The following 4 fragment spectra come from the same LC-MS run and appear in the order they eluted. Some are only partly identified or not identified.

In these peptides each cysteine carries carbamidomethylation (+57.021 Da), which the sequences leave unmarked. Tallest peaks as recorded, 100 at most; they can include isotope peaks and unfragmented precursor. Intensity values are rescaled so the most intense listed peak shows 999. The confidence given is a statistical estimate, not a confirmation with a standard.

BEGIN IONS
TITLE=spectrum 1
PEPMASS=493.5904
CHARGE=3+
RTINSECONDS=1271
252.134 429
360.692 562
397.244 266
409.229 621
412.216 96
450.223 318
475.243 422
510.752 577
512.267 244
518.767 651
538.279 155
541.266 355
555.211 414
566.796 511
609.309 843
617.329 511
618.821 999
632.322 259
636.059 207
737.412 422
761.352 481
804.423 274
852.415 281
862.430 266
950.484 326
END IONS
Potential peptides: {"EISLSPDKAEHPR": "99%"}
Monoisotopic mass: 1477.7525 Da
Fragment annotation: y11++ 618.821; y5+ 609.309; y9++ 518.767; y3+ 409.229; y6-NH3++ 360.692; y10-NH3++ 566.796; y8++ 475.243; y6+ 737.412; int PDKAE 541.266; b5-H2O+ 512.267; y4+ 538.279; int PDKA 412.216

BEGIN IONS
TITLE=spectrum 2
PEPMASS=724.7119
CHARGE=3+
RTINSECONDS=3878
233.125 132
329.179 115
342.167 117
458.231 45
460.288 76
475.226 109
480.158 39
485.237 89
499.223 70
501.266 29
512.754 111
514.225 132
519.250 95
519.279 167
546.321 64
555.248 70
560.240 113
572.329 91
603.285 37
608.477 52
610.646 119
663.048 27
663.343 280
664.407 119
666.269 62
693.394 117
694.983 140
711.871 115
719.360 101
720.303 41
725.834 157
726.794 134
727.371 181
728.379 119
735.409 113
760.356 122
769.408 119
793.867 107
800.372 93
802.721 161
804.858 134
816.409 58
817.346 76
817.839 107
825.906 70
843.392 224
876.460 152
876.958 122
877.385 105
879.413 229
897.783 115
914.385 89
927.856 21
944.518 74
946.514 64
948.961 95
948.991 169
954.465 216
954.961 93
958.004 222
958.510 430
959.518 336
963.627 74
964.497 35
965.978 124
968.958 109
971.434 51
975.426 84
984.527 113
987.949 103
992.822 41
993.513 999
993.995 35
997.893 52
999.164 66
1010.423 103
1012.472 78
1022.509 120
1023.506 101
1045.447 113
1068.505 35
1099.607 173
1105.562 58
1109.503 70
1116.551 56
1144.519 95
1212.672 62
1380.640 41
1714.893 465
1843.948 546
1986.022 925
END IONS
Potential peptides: {"SVAAENSQLEALKAQLADASR": "90%"}
Monoisotopic mass: 2171.1182 Da; Organism: Flavobacterium johnsoniae
Fragment annotation: y19++ 993.513; y19+ 1986.022; y17+ 1843.948; y16+ 1714.893; y18++ 13C 958.510; y18++ 958.004; y18-H2O++ 948.991; y13++ 693.394; b4+ 329.179; y19-H2O++ 984.527; y5+ 519.250; y11++ 572.329; b10-NH3+ 1012.472; b6-NH3+ 555.248; b5+ 458.231

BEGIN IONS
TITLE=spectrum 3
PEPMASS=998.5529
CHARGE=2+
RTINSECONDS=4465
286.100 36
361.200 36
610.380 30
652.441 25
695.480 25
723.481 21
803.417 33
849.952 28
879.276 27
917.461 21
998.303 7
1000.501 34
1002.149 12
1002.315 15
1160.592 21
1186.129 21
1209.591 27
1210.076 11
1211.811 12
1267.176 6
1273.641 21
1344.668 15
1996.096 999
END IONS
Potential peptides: {"IALIGALANDKNSPLGSWR": "60%"}
Fragment annotation: prec+ 1996.096; y2+ 361.200; y16++ 849.952; b7+ 652.441; a8+ 695.480; b8+ 723.481; y11+ 1273.641; y12+ 1344.668

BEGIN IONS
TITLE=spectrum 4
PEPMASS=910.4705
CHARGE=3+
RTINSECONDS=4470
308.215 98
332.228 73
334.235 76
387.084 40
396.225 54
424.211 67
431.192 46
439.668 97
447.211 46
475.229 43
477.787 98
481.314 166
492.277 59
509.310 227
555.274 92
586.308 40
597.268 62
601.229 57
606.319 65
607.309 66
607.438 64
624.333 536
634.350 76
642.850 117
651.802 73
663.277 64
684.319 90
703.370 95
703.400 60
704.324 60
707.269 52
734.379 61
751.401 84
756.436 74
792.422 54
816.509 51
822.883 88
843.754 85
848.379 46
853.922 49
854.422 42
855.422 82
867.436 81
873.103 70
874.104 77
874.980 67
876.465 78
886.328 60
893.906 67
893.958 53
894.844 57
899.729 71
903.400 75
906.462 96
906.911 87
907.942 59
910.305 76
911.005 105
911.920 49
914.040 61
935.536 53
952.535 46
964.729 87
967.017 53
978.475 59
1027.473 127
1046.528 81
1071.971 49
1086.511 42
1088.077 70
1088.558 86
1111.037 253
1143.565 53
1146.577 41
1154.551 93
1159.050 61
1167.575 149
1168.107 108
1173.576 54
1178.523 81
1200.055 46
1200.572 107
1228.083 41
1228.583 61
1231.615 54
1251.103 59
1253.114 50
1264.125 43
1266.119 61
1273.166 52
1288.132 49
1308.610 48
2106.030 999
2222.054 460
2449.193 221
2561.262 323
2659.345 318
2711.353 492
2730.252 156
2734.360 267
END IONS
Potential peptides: {"APLNLDPAMTEYEFANHIQELGKK": "90%"}
Monoisotopic mass: 2728.3531 Da; Organism: Flavobacterium johnsoniae
Fragment annotation: y18+ 2106.030; b6+ 624.333; y22+ 2561.262; y19++ 1111.037; b5+ 509.310; a5+ 481.314; y20++ 1167.575; y11++ 642.850; b7-H2O+ 703.370; y11-NH3++ 634.350; y3+ 332.228; b6-NH3+ 607.309; b6-H2O+ 606.319; y20-NH3++ 1159.050; b22++ 13C 1228.583; b5-NH3+ 492.277; b4+ 396.225; b8+ 792.422; y8-NH3+ 935.536; y22+++ 854.422; b22++ 1228.083

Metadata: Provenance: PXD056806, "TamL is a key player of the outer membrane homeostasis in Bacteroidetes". Material from Flavobacterium johnsoniae was analysed. Sample details: medium: CYE medium. Digestion was done with trypsin. The experiment used timsTOF Pro as its mass spectrometer.